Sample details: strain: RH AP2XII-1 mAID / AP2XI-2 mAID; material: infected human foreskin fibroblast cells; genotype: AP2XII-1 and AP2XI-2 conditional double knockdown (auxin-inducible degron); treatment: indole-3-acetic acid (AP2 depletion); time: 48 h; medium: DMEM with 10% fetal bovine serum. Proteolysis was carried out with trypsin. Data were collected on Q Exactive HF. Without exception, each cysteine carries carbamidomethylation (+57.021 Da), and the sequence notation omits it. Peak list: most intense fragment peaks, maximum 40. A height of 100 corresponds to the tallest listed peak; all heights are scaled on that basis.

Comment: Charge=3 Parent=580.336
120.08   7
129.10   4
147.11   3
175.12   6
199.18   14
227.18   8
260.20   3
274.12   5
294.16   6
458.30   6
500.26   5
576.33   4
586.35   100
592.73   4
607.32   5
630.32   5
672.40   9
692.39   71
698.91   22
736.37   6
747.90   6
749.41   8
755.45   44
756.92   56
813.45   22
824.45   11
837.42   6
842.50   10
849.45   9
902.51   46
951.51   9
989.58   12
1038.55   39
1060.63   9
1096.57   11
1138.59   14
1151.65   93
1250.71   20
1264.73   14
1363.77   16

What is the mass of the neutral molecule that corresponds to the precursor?
Using (m/z − 1.00728) × 3, the mass is 1737.986 Da.

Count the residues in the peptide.
Number of residues: 15.

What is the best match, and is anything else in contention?
LLEPDLRPFAEAVLR
Match probability: 99%

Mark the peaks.
175.12 y1 | 458.30 y4 | 902.51 y8 | 586.35 y10++ | 692.39 y12++ | 756.92 y13++ | 813.45 y14++ | 227.18 b2 | 199.18 a2 | 120.08 imm(F)

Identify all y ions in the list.
y1, y4, y8, y10, y12, y13 and y14.

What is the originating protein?
Poly(A) RNA polymerase mitochondrial-like central palm domain-containing protein (BN1205_109395, V4ZMJ1, Toxoplasma gondii), residues 920 to 934.